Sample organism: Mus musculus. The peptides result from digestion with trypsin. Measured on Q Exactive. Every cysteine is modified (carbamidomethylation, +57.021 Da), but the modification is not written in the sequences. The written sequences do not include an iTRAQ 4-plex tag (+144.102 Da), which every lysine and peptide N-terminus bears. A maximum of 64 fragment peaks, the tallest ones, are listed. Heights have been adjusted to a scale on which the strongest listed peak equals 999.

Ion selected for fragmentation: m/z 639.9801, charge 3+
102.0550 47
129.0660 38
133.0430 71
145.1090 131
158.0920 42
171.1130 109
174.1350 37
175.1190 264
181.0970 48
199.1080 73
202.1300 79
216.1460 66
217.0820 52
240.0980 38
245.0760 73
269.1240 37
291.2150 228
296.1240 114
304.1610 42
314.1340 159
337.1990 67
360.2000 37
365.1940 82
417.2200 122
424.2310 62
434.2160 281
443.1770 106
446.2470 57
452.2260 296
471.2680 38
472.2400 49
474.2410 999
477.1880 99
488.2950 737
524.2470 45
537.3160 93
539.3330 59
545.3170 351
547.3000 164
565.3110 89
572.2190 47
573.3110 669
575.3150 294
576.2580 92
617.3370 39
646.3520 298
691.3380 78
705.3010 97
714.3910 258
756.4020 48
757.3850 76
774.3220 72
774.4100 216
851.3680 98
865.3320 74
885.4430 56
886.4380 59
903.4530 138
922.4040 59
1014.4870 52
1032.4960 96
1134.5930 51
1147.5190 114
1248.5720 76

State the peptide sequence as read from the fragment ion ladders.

With m/z 639.9801 and charge 3+, the precursor has a neutral mass of 1916.918 Da.

Take water plus a proton (19.018) as the start and read the y series from the C-terminus:
y1 175.1190: +156.1012 = R
y2 304.1610: +129.0420 = E
y ion 575.3150: +271.1540 = a gap (residues unknown)
y ion 646.3520: +71.0370 = A
y ion 774.4100: +128.0580 = Q
y ion 903.4530: +129.0430 = E
y ion 1032.4960: +129.0430 = E
y ion 1147.5190: +115.0230 = D
y ion 1248.5720: +101.0530 = T
Last y -> MH+ (whole peptide): 669.35 = a gap (residues unknown)

b-ion series, N-terminus onward, starting at 1.007 (a proton):
b1 216.1460: +215.1387 = A with the terminal +144.10
b3 360.2000: +144.0540 = a gap (could be G + S, in either order)
b4 417.2200: +57.0200 = G
b5 474.2410: +57.0210 = G
b6 573.3110: +99.0700 = V
b ion 886.4380: +313.1270 = a gap (residues unknown)

Across the two ladders, b 573.3110 to the complement of y 1248.5720: 97.05 = P

Putting the steps together: A<gap 144.0540>GGVPTDEEQA<gap 271.1540>ER. This is not a full sequence.

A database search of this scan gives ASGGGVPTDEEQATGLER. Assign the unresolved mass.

The gap of 144.0540 is SG, calculated 144.053.
The gap of 271.1540 is TGL, calculated 271.153.
The whole peptide comes to 1916.920 Da, against 1916.918 measured.

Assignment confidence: high, 99%
Peak identities: 102.0550 [immonium E], 145.1090 [intact tag], 158.0920 [y1-NH3], 171.1130 [GL internal], 175.1190 [y1], 181.0970 [PT-H2O internal], 199.1080 [PT internal], 216.1460 [b1], 217.0820 [TD internal], 245.0760 [DE internal], 296.1240 [PTD-H2O internal], 304.1610 [y2], 314.1340 [PTD internal], 360.2000 [b3], 417.2200 [b4], 443.1770 [PTDE internal], 446.2470 [a5], 452.2260 [y8 2+], 474.2410 [b5], 545.3170 [a6], 572.2190 [PTDEE internal], 573.3110 [b6], 575.3150 [y5], 646.3520 [y6], 756.4020 [y7-H2O], 757.3850 [y7-NH3], 774.4100 [y7], 885.4430 [y8-H2O], 886.4380 [b9], 903.4530 [y8], 1014.4870 [y9-H2O], 1032.4960 [y9], 1147.5190 [y10], 1248.5720 [y11]